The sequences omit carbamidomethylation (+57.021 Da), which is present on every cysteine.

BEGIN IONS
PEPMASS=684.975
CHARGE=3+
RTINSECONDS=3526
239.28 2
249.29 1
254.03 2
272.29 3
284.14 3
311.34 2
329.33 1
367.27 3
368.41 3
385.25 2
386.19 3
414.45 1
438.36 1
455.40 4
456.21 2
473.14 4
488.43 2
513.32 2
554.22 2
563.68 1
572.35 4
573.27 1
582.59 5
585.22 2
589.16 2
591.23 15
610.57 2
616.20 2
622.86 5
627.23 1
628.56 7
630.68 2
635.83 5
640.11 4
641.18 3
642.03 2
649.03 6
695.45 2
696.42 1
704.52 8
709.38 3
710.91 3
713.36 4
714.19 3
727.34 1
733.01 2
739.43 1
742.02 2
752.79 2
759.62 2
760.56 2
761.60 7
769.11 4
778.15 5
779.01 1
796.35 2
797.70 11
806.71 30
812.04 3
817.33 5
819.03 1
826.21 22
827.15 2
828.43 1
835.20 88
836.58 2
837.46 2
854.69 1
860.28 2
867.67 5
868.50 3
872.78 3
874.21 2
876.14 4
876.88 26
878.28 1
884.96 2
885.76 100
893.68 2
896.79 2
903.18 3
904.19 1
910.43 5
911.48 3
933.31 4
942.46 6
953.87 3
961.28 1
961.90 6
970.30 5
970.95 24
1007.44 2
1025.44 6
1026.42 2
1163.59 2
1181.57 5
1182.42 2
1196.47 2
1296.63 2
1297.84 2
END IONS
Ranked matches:
#1 IGITGGEEDGVDNSHVSHTE (confidence 0.99)
PTMs: none
Theoretical neutral mass: 2051.9032 Da
Share of listed intensity explained: 52%
Protein: Fructose-bisphosphate aldolase (fba1, P36580)
Taxon: Schizosaccharomyces pombe
Measured neutral mass: 2051.903 Da
Residues whose order the peaks leave open: I1-I3, G6-E7, G10-V11, N13-S14, H15-V16, T19-E20
Explained peaks: b3 = 284.14, b4-H2O = 367.27, b4 = 385.25, y3 = 386.19, y4 = 473.14, y11^2+ = 591.23, y12^2+ = 649.03, y6 = 709.38, y13^2+ = 713.36, y15-H2O^2+ or y15-NH3^2+ = 797.70, y15^2+ = 806.71, y16^2+ = 835.20, y17^2+ = 885.76, b18^2+ = 903.18, y8 = 910.43, y9-H2O = 1007.44, y9 = 1025.44, y9 isotope = 1026.42, y11 = 1181.57, y11 isotope = 1182.42

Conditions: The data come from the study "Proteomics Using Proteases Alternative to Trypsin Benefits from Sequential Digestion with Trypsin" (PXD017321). Sampled organism(s): Schizosaccharomyces pombe OY26. Sample details: strain: oy26; material: whole cell lysate; extract: in-gel digest with GluC. Peptides were generated by digestion with Glu-C. Instrument: LTQ Orbitrap Elite; fragmentation: CID. Fragment masses are of low resolution, good to about 0.5 m/z.